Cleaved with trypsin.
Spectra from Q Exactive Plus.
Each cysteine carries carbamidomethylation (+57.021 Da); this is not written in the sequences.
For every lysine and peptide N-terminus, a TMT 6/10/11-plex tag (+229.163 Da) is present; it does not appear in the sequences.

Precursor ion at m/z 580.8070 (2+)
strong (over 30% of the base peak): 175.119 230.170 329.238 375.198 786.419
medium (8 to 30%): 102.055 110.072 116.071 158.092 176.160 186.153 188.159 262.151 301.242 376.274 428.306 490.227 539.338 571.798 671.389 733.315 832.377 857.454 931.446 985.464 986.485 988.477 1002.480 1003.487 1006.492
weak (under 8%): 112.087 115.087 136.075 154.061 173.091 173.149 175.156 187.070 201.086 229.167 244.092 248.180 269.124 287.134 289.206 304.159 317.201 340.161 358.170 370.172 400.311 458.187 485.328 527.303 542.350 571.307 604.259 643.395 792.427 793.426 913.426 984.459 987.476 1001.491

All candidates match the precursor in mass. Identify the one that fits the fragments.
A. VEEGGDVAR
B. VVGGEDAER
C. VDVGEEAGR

The answer is B. The b and y ions that match come to 4 for A, 13 for B and 4 for C.

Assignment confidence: near certain, 99%
Interpreted peaks:
230.170 cleaved tag
175.119 y1
375.198 y3
786.419 b6
329.238 b1
571.798 precursor-H2O^2
301.242 a1
832.377 y8
158.092 y1-NH3
428.306 b2
733.315 y7
490.227 y4
857.454 b7
671.389 b5
102.055 imm. E
485.328 b3
112.087 imm. R-NH3
187.070 GE internal
287.134 y2-NH3
400.311 a2
542.350 b4
201.086 AE internal
304.159 y2
643.395 a5
173.091 AE-CO internal
358.170 y3-NH3
244.092 GGE internal